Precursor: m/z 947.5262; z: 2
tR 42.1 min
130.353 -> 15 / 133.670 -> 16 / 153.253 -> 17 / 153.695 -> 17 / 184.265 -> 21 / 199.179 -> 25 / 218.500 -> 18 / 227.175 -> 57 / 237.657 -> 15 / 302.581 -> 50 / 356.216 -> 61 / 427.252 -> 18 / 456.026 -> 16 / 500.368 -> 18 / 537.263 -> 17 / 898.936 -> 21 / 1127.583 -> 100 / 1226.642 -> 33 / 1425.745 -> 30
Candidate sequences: {"LLEIAQVPKEHVNEFK": "probable"}
Molecular formula: C87H140N22O25
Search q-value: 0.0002
From protein: UTP--glucose-1-phosphate uridylyltransferase (ASPBRDRAFT_59659, A0A1L9U4G0)
Residues: 312-327
Organism: Aspergillus brasiliensis
Neutral mass: 1893.038 Da
Order not shown by the fragments: A5-Q6, P8-V12, N13-K16
Annotation: 537.263 (y4), 1127.583 (y9), 1226.642 (y10 +V), 1425.745 (y12 +AQ), 227.175 (b2 +LL), 356.216 (b3 +E), 199.179 (a2), 427.252 (internal LEIA)

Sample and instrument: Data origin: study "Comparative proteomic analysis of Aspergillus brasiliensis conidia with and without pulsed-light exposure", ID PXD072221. Taxon: Aspergillus brasiliensis CBS 101740. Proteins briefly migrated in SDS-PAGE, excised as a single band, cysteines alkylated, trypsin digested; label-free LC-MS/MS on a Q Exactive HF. Sample conditions: strain: CBS 101740; material: conidia; treatment: untreated control; dose: 0 J/cm2. Digestion of the proteins employed trypsin. The data come from Q Exactive HF.